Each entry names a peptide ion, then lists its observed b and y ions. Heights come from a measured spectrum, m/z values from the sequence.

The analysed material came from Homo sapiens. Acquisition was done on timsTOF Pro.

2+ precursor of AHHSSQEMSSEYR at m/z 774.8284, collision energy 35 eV
338.18 247 y2
346.16 591 b3
433.19 999 b4
467.22 677 y3
520.23 107 b5
554.26 129 y4
641.29 129 y5
648.28 419 b6
772.33 591 y6
777.33 569 b7
908.37 408 b8
1029.43 107 y8
1116.46 107 y9
1203.49 258 y10
1340.55 537 y11

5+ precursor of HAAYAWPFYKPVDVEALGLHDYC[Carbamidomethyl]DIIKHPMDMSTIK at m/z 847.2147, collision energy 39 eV
209.10 817 b2
260.20 375 y2
350.66 999 b6^2+
399.19 461 b7^2+
443.20 221 b4
461.72 240 y8^2+
472.72 567 b8^2+
514.24 586 b5
530.25 432 y9^2+
554.26 509 b9^2+
579.32 115 y5
594.30 643 y10^2+
650.84 384 y11^2+
694.34 471 y6
700.32 480 b6
797.37 202 b7
825.38 211 y7
844.91 384 y14^2+
922.44 528 y8
923.45 115 b16^2+
926.44 317 y15^2+
944.44 240 b8
983.96 528 y16^2+
1008.50 567 b18^2+
1052.49 106 y17^2+
1059.50 106 y9
1107.50 355 b9
1137.54 423 y19^2+
1194.08 346 y20^2+
1229.60 394 y21^2+
1300.68 240 y11
1352.64 596 b23^2+
1499.23 202 y26^2+

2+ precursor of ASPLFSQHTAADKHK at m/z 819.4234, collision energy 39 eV
284.17 999 y2
412.27 632 y3
527.29 275 y4
598.33 467 y5
669.37 467 y6
770.42 440 y7
868.43 348 b8
907.47 110 y8
1040.52 220 b10
1226.58 92 b12

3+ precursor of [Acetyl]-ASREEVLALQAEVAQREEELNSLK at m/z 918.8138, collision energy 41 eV
347.23 808 y3
357.19 135 b3
414.22 123 b7^2+
461.27 292 y4
506.28 662 b9^2+
574.36 483 y5
658.84 999 y11^2+
670.35 618 b12^2+
703.40 303 y6
808.42 584 y14^2+
827.43 460 b7
897.48 393 b16^2+
898.46 707 b8
928.99 819 y16^2+
962.00 876 b17^2+
1011.55 236 b9
1026.52 471 b18^2+
1070.58 123 y19^2+
1091.04 584 b19^2+
1135.11 247 y20^2+
1139.61 123 b10
1199.63 719 y21^2+
1204.61 415 b21^2+
1210.64 112 b11
1248.12 247 b22^2+
1304.66 247 b23^2+

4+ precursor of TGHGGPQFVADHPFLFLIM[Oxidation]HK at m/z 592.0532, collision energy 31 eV
284.17 421 y2
296.14 310 b3
329.19 467 y5^2+
353.16 228 b4
402.73 350 y6^2+
410.18 409 b5
431.21 584 y3
441.22 269 b9^2+
507.23 193 b6
534.25 58 b11^2+
544.29 391 y4
581.33 602 y9^2+
602.78 514 b12^2+
635.29 999 b7
649.86 205 y10^2+
651.30 58 b13^2+
657.38 134 y5
707.37 199 y11^2+
724.84 327 b14^2+
742.89 240 y12^2+
781.38 263 b15^2+
782.36 123 b8
792.42 391 y13^2+
804.44 58 y6
854.92 228 b16^2+
865.96 269 y14^2+
917.53 117 y7
978.51 58 y16^2+
1064.60 117 y8
1161.65 310 y9
1413.73 327 y11

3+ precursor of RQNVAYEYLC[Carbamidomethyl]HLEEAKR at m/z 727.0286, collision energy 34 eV
366.69 170 b6^2+
374.25 418 y3
399.21 194 b3
431.21 394 b7^2+
441.74 145 y7^2+
498.28 394 b4
503.29 291 y4
512.75 720 b8^2+
521.76 327 y8^2+
569.32 339 b5
578.30 612 y9^2+
632.34 472 y5
659.83 642 y10^2+
717.83 527 b11^2+
724.35 212 y11^2+
732.38 381 b6
745.42 999 y6
774.37 333 b12^2+
838.90 200 b13^2+
861.42 272 b7
882.48 61 y7
903.42 230 b14^2+
1002.98 139 b16^2+
1011.99 121 y16^2+
1024.48 151 b8
1042.51 279 y8
1137.57 133 b9
1155.59 176 y9

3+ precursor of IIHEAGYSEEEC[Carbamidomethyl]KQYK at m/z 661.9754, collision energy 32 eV
310.18 253 y2
363.68 505 y5^2+
364.23 662 b3
436.22 987 b8^2+
438.23 313 y3
492.73 987 y7^2+
493.28 590 b4
500.74 241 b9^2+
564.31 650 b5
566.33 541 y4
600.76 842 y9^2+
621.34 505 b6
710.81 373 y11^2+
726.36 674 y5
746.32 999 y12^2+
784.40 409 b7
810.85 132 y13^2+
855.40 842 y6
871.43 614 b8
879.38 855 y14^2+
984.45 120 y7
1113.49 470 y8
1129.52 397 b10
1200.52 144 y9

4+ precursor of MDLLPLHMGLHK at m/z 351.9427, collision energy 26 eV
247.07 785 b2
284.17 999 y2
361.69 196 y6^2+
397.26 642 y3
454.28 678 y4
585.32 963 y5
722.38 749 y6

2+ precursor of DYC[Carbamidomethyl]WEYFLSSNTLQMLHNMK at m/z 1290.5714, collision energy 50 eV
278.15 682 y2
392.20 174 y3
439.13 698 b3
529.26 999 y4
625.21 428 b4
642.34 174 y5
754.25 793 b5
773.38 587 y6
901.44 159 y7
917.31 333 b6
1064.38 380 b7
1229.61 761 y10
1316.64 159 y11
1663.83 349 y14